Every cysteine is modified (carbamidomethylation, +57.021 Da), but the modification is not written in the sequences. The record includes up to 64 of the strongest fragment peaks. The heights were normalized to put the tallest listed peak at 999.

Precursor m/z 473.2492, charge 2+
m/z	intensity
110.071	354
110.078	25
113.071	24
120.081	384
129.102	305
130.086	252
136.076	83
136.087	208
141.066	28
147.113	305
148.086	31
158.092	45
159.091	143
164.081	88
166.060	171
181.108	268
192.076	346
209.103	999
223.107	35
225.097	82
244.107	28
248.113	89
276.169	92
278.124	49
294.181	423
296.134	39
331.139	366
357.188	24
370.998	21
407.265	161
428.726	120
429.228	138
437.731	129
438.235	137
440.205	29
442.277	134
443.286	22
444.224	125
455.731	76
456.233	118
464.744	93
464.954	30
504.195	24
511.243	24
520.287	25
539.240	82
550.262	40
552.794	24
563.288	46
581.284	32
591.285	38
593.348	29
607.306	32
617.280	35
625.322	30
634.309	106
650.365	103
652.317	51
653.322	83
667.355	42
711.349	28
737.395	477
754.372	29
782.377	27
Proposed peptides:
#1 AHSGWLFK (prob. 99%)
Modified residues: none
Formula: C46H64N12O10
Theoretical neutral mass: 944.4868 Da
Intensity explained: 70%
Protein: DNA-directed RNA polymerase III subunit RPC4 (POLR3D, P05423)
Location: 183-190
Species: Homo sapiens
Explained peaks: 147.11 y1, 294.18 y2, 407.27 y3, 593.35 y4, 650.37 y5, 737.40 y6, 437.73 y7^2, 209.10 b2, 296.13 b3, 539.24 b5, 652.32 b6, 129.10 y1-H2O, 130.09 y1-NH3, 276.17 y2-H2O, 428.73 y7-H2O^2, 278.12 b3-H2O, 634.31 b6-H2O, 181.11 a2, 511.24 a5, 225.10 int(HS), 244.11 int(GW), 331.14 int(SGW), 444.22 int(SGWL), 110.07 immonium H, 120.08 immonium F, 159.09 immonium W, 438.24 y7^2+i

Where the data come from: The biological source of the sample is Homo sapiens. The spectra were recorded with HCD fragmentation.